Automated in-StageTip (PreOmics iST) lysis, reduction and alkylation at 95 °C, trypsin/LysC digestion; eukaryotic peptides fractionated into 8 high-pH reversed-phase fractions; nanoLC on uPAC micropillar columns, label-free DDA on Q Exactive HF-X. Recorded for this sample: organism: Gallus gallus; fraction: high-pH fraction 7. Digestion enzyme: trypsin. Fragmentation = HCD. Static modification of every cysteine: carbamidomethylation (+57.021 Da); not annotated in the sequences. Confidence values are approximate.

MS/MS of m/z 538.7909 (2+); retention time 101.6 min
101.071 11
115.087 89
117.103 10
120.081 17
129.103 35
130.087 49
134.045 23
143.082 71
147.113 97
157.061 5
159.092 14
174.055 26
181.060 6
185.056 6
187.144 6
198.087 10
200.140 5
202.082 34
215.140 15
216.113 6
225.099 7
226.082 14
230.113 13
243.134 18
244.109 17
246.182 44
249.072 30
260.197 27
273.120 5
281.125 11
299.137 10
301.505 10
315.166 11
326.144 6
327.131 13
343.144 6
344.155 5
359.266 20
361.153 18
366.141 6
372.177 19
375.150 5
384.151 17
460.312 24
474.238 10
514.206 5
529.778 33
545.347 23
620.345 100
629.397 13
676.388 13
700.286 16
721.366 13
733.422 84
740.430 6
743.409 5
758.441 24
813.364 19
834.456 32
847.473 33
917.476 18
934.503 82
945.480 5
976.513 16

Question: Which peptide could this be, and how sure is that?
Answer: AASNICSLLK, probability 99%

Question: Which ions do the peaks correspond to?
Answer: y1 = 147.11; y2 = 260.20; y4 = 460.31; y5 = 620.35; y6 = 733.42; y7 = 847.47; y8 = 934.50; b2 = 143.08; b3 = 230.11; b4 = 344.16; y1-H2O = 129.10; y1-NH3 = 130.09; y8-NH3 = 917.48; b4-H2O = 326.14; b4-NH3 = 327.13; a2 = 115.09; int. SN = 202.08; int. ASN = 273.12; int. SNI = 315.17; int. ICS-H2O = 343.14; int. ICS = 361.15; int. ICSL = 474.24

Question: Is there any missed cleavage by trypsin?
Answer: No, none.

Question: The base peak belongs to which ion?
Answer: At m/z 620.345 the ion is y5, which denotes the last 5 residues (CSLLK), charge 1+.

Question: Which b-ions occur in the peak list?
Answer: b2, b3 and b4.

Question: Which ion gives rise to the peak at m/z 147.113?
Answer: The identity of the m/z 147.113 peak is y1: the last residue (K), charge 1+.